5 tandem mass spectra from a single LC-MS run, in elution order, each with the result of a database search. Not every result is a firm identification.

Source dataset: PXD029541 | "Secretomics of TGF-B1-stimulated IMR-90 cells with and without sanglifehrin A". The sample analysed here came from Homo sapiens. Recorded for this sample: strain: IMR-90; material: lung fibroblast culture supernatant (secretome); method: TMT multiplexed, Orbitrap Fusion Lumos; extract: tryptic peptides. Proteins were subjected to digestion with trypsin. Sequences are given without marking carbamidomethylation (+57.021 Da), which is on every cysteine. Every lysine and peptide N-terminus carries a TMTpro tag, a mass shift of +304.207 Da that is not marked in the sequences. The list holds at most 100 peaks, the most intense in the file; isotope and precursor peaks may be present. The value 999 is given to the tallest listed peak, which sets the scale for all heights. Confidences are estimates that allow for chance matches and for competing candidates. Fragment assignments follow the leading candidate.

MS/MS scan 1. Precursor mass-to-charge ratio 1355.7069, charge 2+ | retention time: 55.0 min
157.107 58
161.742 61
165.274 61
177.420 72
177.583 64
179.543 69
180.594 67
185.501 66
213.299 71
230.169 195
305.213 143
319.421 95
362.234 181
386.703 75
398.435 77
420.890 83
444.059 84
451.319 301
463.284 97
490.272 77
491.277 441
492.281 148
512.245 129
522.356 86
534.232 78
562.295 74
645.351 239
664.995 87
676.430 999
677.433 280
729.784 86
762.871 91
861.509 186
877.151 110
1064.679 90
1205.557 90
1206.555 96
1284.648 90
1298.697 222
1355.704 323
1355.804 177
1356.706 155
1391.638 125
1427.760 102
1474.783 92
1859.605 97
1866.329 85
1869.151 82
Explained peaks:
  305.213 whole tag
  362.234 b1
  451.319 y1
  463.284 a2
  491.277 b2
  492.281 b2 M+1
  522.356 y2
  645.351 b4
  676.430 y4
  677.433 y4 M+1
  861.509 y6
  1284.648 b11
  1298.697 y11
  1355.704 prec(2+)
Hits:
  GEPGPP(ox)GPAGFAGPPGADGQPGAK: outside chance

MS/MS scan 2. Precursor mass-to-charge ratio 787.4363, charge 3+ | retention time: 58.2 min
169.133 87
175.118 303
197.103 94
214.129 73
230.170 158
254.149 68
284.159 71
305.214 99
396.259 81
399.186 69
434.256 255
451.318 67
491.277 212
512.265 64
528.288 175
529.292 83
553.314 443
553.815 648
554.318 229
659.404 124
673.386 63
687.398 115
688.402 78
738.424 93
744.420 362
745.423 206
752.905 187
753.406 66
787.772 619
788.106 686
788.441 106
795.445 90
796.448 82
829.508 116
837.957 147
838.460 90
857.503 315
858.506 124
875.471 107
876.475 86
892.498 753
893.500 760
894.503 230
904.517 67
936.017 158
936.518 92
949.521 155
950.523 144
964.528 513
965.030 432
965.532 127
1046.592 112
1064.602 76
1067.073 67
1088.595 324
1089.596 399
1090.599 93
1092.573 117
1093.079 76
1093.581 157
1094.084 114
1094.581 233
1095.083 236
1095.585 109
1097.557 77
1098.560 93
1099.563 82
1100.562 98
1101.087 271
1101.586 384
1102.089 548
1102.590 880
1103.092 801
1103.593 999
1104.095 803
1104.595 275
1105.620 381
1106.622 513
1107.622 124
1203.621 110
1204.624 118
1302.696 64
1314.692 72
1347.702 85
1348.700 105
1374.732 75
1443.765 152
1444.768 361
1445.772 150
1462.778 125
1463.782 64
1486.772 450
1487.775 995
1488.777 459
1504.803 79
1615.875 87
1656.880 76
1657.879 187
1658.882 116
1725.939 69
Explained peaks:
  175.118 y1
  254.149 internal-GPV
  284.159 internal-GLP(ox)
  305.214 whole tag
  399.186 internal-P(ox)GID
  434.256 b1
  491.277 b2
  528.288 y6
  529.292 y6 M+1
  553.314 y12(2+)
  659.404 a4
  687.398 b4
  688.402 b4 M+1
  738.424 y8
  744.420 b5
  745.423 b5 M+1
  795.445 y9
  796.448 y9 M+1
  829.508 a6
  857.503 b6
  858.506 b6 M+1
  875.471 y10-17
  876.475 y10-17 M+1
  892.498 y10
  893.500 y10 M+1
  894.503 y10 M+2
  1088.595 y12-17
  1089.596 y12-17 M+1
  1090.599 y12-17 M+2
  1105.620 y12
  1106.622 y12 M+1
  1107.622 y12 M+2
  1203.621 y13-17
  1204.624 y13-17 M+1
  1486.772 y16-17
  1656.880 y18-17
Hits:
  EGPVGLP(ox)GIDGRPGPIGPAGAR: favoured

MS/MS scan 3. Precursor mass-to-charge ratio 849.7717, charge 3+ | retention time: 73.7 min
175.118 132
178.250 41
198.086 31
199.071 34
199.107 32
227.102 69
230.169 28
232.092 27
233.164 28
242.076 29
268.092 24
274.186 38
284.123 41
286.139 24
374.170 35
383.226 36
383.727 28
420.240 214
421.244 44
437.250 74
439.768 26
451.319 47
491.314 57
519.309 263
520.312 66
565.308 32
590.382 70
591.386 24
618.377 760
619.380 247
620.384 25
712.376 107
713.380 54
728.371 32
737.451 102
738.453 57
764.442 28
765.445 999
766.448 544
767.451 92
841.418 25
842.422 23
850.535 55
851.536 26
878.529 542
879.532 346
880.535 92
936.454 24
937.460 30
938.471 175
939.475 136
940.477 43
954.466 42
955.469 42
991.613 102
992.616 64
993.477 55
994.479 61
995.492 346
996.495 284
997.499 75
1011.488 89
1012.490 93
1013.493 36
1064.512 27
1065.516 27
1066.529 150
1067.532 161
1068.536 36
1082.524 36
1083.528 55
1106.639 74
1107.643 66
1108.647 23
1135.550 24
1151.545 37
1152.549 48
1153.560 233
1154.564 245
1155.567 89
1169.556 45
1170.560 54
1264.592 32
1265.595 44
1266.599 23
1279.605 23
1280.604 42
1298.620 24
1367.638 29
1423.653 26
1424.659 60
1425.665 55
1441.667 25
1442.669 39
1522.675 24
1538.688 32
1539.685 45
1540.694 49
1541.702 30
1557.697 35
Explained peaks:
  175.118 y1
  274.186 y2
  286.139 internal-IDG
  420.240 b1
  421.244 b1 M+1
  437.250 y3
  491.314 a2
  519.309 b2
  520.312 b2 M+1
  565.308 y4
  590.382 a3
  591.386 a3 M+1
  618.377 b3
  619.380 b3 M+1
  620.384 b3 M+2
  712.376 y5
  713.380 y5 M+1
  737.451 a4
  738.453 a4 M+1
  765.445 b4
  766.448 b4 M+1
  767.451 b4 M+2
  841.418 y6
  842.422 y6 M+1
  850.535 a5
  851.536 a5 M+1
  878.529 b5
  879.532 b5 M+1
  880.535 b5 M+2
  936.454 y7-18
  954.466 y7
  955.469 y7 M+1
  991.613 b6
  992.616 b6 M+1
  993.477 y8-18
  994.479 y8-18 M+1
  1011.488 y8
  1012.490 y8 M+1
  1013.493 y8 M+2
  1064.512 y9-18
  1065.516 y9-18 M+1
  1082.524 y9
  1106.639 b7
  1107.643 b7 M+1
  1108.647 b7 M+2
  1151.545 y10-18
  1152.549 y10-18 M+1
  1169.556 y10
  1170.560 y10 M+1
  1279.605 y11-18
  1423.653 y13-18
  1441.667 y13
  1442.669 y13 M+1
  1538.688 y14-18
  1539.685 y14-18 M+1
  1540.694 y14-18 M+2
  1541.702 y14-18 M+3
Hits:
  DVVFLIDGSQSAGP(ox)EFQYVR: favoured

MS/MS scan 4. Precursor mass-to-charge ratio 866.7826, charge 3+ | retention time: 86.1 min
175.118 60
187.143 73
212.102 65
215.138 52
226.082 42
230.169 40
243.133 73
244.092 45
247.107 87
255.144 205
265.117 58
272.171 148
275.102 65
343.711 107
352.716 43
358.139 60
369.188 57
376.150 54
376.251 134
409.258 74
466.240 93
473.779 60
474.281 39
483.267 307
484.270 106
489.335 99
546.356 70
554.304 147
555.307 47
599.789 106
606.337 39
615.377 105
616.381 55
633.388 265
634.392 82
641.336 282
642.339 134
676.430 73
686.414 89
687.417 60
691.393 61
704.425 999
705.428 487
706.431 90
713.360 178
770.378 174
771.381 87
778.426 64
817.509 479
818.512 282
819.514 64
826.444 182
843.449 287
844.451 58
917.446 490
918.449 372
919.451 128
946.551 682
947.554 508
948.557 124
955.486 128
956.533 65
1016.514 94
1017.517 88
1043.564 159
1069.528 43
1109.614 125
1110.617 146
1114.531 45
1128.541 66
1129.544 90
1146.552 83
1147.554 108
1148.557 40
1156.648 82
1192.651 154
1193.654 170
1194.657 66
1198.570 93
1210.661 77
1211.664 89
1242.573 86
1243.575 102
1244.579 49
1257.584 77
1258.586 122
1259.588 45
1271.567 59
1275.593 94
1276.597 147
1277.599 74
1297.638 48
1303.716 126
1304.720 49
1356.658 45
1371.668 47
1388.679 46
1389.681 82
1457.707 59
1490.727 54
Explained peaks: none made
Hits: not identified

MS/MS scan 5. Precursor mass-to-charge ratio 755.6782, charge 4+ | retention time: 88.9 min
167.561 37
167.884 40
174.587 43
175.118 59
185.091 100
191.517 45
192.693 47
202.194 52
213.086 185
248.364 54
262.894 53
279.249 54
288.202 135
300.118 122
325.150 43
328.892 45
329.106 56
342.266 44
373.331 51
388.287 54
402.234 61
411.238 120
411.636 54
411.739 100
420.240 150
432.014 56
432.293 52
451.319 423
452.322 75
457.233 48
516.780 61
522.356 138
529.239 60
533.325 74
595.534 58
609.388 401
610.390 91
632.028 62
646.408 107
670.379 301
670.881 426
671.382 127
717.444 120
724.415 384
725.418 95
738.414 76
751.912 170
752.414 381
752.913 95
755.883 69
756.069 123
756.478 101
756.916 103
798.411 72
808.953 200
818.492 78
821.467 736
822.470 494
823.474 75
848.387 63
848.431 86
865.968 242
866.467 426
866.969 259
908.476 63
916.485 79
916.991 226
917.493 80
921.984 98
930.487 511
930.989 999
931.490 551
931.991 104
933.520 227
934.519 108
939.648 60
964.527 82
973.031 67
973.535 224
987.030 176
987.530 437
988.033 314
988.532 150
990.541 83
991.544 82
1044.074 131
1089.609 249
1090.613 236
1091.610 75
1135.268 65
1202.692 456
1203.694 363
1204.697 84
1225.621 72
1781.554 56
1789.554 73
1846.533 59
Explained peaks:
  185.091 internal-PD-28
  213.086 internal-PD
  300.118 internal-PDS
  402.234 y5-18(2+)
  411.238 y5(2+)
  411.739 y5(2+) M+1
  420.240 b1
  451.319 y1
  452.322 y1 M+1
  522.356 y2
  529.239 internal-HYID
  533.325 b2
  609.388 y3
  610.390 y3 M+1
  646.408 b3
  670.379 b10(2+)
  670.881 b10(2+) M+1
  671.382 b10(2+) M+2
  717.444 b4
  724.415 y4
  725.418 y4 M+1
  751.912 b11(2+)
  818.492 b5
  821.467 y5
  822.470 y5 M+1
  823.474 y5 M+2
  865.968 b13(2+)
  866.467 b13(2+) M+1
  866.969 b13(2+) M+2
  916.485 b6-17
  917.493 b6-17 M+1
  930.487 b14(2+)
  930.989 b14(2+) M+1
  931.490 b14(2+) M+2
  931.991 b14(2+) M+3
  933.520 b6
  934.519 b6 M+1
  987.030 b15(2+)
  990.541 b7
  991.544 b7 M+1
  1089.609 b8
  1090.613 b8 M+1
  1091.610 b8 M+2
  1202.692 b9
  1203.694 b9 M+1
  1204.697 b9 M+2
Hits:
  DILATN(deam)GVIHYIDELLIPDSAK: secure
Precursor mass error: +2.1 ppm
Bonds covered: 19 of 21
Taxon: Homo sapiens